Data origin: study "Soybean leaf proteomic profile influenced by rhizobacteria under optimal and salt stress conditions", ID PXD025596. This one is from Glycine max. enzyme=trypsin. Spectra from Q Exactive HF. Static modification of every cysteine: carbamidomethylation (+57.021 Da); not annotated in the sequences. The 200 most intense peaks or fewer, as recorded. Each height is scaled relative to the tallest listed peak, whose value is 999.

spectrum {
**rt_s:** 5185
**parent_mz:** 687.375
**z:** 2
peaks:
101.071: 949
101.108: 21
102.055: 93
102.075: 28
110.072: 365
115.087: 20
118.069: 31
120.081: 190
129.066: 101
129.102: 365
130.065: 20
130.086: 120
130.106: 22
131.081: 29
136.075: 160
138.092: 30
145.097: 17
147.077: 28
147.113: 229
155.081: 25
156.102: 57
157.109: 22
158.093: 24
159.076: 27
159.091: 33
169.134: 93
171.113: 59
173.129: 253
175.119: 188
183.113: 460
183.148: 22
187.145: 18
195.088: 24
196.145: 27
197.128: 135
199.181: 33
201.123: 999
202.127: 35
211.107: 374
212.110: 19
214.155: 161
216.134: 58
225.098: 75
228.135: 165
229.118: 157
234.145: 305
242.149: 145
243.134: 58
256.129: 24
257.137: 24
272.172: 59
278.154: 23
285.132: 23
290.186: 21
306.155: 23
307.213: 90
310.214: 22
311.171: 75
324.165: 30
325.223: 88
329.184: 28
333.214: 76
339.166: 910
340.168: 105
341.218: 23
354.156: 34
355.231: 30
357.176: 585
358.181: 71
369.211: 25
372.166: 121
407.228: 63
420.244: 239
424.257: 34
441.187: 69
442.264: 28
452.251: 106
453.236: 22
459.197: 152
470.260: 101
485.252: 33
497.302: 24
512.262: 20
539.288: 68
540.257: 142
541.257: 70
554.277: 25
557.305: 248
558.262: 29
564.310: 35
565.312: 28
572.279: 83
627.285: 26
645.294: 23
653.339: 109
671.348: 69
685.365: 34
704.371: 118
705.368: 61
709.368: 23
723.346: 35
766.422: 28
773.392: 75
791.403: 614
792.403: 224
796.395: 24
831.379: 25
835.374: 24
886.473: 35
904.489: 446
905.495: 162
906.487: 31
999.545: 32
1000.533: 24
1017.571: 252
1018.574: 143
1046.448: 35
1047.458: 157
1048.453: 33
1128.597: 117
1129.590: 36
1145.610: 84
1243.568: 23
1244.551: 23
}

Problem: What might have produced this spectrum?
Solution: EVQLISFHSVSK (confident, 99%)

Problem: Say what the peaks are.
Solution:
imm(Q) 101.071
imm(K) 101.108
a1 102.055
imm(Q) iso1 102.075
imm(H) 110.072
imm(F) 120.081
y1-H2O 129.102
y1-NH3 130.086
y1-H2O iso1 130.106
y1 147.113
a2 201.123
a2 iso1 202.127
b2-H2O 211.107
b2-H2O iso1 212.110
internal-QL-CO 214.155
y2-H2O 216.134
internal-HS 225.098
internal-VQ 228.135
b2 229.118
y2 234.145
internal-QL 242.149
internal-FH-CO 257.137
internal-FH 285.132
internal-HSV-H2O 306.155
internal-HSV 324.165
a3 329.184
y3 333.214
b3-H2O 339.166
b3-H2O iso1 340.168
internal-VQL 341.218
internal-SFH-H2O 354.156
internal-QLI 355.231
b3 357.176
b3 iso1 358.181
internal-SFH 372.166
y4 420.244
a4 442.264
b4-H2O 452.251
b4-NH3 453.236
internal-SFHS 459.197
b4 470.260
internal-ISFH 485.252
b9-H2O++ 512.262
y5-H2O 539.288
y5 557.305
y10-H2O++ 564.310
y6 704.371
y6 iso1 705.368
y7-H2O 773.392
y7 791.403
y7 iso1 792.403
y8-H2O 886.473
y8 904.489
y8 iso1 905.495
y9 1017.571
y9 iso1 1018.574
y10-NH3 1128.597